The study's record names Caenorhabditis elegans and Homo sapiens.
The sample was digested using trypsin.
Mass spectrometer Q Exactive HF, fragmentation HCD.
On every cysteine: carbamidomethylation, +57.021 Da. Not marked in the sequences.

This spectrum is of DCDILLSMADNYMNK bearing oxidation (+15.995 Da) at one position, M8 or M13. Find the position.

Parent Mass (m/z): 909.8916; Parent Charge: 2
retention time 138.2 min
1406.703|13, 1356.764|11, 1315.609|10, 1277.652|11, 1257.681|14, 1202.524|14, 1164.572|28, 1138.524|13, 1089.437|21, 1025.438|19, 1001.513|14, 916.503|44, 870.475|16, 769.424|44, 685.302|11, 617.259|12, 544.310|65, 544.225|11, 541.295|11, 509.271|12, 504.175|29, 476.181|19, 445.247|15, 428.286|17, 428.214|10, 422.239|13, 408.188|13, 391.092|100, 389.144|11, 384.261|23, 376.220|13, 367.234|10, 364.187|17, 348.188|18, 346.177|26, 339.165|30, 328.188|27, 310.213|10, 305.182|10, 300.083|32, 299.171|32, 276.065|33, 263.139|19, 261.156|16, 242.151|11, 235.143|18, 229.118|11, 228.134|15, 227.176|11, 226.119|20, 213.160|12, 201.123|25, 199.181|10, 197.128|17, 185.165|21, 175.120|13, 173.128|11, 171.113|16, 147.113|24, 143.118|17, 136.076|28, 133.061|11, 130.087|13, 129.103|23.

Checked against y3+ at 408.188 and y5+ at 685.302: M13 fits, no fit for M8. The site is M13, that is, DCDILLSMADNYM(+15.99)NK.

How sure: fairly high
Peak labels: y1-H2O+ = 129.103, y1-NH3+ = 130.087, immonium Y = 136.076, y1+ = 147.113, y2+ = 261.156, b2+ = 276.065, b3+ = 391.092, y3+ = 408.188, internal LLSM = 445.247, a4+ = 476.181, b4+ = 504.175, b5+ = 617.259, y5+ = 685.302, y9-CH4SO+ = 1025.438, y9+ = 1089.437, y10-CH4SO+ = 1138.524, y10+ = 1202.524, y11+ = 1315.609